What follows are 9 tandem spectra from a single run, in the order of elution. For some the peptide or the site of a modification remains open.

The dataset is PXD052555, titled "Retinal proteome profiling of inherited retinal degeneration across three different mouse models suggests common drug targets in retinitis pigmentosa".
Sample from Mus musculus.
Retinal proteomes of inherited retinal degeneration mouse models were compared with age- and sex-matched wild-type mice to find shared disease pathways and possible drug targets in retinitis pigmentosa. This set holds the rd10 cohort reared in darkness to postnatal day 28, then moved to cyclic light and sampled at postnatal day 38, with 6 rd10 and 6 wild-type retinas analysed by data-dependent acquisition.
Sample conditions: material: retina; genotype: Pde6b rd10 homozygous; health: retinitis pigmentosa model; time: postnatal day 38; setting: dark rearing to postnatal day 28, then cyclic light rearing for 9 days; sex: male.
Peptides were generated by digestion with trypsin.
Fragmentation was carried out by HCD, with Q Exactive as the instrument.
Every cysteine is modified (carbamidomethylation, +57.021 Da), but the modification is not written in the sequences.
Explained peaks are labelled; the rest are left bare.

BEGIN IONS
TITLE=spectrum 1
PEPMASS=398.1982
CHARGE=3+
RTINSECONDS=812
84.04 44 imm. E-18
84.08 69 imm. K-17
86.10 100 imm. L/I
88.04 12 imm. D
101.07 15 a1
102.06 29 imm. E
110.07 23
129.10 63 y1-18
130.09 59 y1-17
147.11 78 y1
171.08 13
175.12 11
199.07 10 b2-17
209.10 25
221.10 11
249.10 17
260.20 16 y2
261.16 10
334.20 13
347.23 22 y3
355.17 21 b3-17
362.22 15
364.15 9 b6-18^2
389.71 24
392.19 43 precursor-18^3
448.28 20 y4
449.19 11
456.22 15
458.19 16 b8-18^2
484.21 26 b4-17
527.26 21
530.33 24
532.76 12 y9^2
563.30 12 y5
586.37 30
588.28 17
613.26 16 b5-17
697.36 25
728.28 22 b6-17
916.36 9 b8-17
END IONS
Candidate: QSREEDTSLK, probability 0.99
Molecular formula: C47H81N15O21; Matched intensity: 70%; Bond coverage: 6 of 9; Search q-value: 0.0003

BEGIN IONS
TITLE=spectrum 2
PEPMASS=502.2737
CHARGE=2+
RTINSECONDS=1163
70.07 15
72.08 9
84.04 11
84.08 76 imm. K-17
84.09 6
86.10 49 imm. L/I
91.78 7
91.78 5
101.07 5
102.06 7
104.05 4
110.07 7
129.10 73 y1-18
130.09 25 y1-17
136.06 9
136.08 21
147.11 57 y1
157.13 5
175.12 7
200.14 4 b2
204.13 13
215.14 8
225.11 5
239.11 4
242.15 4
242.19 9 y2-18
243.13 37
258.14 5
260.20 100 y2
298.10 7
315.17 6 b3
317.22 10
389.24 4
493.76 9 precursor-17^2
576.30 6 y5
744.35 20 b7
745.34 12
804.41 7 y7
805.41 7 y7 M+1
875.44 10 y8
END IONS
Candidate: KADLNSDIK, probability 0.99
Molecular formula: C42H74N12O16; Matched intensity: 67%; Bond coverage: 6 of 8; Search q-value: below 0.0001

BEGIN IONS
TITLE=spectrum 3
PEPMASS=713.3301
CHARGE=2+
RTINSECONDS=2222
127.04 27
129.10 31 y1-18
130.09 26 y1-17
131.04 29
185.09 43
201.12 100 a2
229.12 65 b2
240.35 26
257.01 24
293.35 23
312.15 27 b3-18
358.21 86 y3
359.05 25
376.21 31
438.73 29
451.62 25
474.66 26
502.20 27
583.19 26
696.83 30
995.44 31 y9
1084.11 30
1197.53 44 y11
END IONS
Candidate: DITTGYDSSQPNK, probability 0.90
Molecular formula: C59H92N16O25; Matched intensity: 49%; Bond coverage: 3 of 12; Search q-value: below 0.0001

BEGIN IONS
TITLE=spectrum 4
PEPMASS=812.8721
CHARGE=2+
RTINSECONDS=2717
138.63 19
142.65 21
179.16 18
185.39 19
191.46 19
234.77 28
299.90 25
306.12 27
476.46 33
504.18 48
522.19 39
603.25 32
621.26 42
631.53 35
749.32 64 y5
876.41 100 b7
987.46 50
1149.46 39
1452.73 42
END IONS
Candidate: QLEDLNYCREER, probability 0.60

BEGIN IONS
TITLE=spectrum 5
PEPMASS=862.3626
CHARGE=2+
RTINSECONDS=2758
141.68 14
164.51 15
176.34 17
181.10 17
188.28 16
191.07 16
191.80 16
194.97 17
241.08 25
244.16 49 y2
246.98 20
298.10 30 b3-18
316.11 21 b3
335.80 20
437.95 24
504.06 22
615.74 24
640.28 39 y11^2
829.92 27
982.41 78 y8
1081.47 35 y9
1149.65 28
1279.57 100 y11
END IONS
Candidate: EGEEPTVYSDDEEPK, probability 0.90
Molecular formula: C72H106N16O33; Matched intensity: 53%; Bond coverage: 5 of 14; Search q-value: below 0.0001

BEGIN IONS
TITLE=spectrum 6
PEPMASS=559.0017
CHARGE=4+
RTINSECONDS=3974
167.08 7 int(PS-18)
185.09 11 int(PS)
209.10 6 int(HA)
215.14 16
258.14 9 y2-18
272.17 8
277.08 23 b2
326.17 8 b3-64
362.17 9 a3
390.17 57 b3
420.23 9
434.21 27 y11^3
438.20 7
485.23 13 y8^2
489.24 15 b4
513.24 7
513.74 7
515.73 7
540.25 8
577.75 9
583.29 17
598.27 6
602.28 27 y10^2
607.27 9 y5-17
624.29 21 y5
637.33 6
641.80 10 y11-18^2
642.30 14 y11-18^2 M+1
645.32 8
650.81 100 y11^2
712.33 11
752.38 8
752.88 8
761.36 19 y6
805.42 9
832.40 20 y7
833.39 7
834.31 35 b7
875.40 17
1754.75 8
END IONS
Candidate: M[+15.9949]EIVDDDVPSFHAHGYQEK, probability 0.99
Molecular formula: C97H141N25O34S; Matched intensity: 70%; Bond coverage: 10 of 18; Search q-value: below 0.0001

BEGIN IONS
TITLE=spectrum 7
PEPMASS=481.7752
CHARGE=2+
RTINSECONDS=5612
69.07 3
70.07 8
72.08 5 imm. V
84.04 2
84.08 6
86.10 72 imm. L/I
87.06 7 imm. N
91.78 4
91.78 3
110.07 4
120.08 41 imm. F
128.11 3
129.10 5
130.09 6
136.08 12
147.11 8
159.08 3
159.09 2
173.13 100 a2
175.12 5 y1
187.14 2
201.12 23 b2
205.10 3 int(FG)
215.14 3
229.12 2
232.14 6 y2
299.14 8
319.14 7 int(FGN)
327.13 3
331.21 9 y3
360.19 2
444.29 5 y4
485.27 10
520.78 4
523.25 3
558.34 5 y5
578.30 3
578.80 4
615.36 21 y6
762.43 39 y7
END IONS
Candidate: SIFGNLVGR, probability 0.99
Molecular formula: C43H71N13O12; Matched intensity: 75%; Bond coverage: 7 of 8; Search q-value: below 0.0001

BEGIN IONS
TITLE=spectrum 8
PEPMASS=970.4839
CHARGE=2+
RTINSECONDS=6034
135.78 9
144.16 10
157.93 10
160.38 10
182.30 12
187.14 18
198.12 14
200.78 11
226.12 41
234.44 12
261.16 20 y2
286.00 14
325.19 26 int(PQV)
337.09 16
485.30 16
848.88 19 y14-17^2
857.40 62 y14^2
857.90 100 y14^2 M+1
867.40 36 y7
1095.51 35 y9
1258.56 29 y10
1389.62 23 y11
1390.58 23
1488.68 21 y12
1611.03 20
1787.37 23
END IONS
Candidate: LLPQVMYLDGYDRDNK, probability 0.90
Molecular formula: C86H134N22O27S; Matched intensity: 59%; Bond coverage: 7 of 15; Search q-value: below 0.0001

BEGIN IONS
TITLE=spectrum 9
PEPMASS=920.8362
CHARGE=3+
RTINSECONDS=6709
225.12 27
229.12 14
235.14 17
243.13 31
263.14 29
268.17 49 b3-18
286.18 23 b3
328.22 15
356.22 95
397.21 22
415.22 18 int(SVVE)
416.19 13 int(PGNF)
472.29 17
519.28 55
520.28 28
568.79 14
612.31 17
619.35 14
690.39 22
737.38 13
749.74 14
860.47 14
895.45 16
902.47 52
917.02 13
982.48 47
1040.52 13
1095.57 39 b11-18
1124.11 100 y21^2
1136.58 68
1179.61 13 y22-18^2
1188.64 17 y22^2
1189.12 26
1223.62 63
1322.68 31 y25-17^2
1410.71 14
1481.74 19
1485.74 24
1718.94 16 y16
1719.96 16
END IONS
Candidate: VSVVEPGNFIAATSLYSPERIQAIAK, probability 0.60